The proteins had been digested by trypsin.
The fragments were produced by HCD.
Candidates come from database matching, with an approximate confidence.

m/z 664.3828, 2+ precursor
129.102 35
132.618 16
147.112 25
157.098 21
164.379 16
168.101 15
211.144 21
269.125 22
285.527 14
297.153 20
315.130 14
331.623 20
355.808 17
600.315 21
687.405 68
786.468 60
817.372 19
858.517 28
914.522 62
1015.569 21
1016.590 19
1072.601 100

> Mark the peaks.
129.102 is a2; 147.112 is y1; 157.098 is b2; 315.130 is internal ANE; 687.405 is y6; 786.468 is y7; 914.522 is y9; 1015.569 is y10; 1072.601 is y11

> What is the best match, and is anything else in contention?
VGVGTGAVANEILK
Confidence in the match: 99%

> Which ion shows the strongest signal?
Ion y11 is the peak at m/z 1072.601: the last 11 residues (GTGAVANEILK), charge 1+.

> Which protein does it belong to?
ABC-type transport system,cystine/aminoacid-family extracellular solute-binding protein (CD630_21770, Q185W5), residues 142 to 155.

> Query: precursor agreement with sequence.
Error +0.2 ppm vs. calculated m/z 664.3826.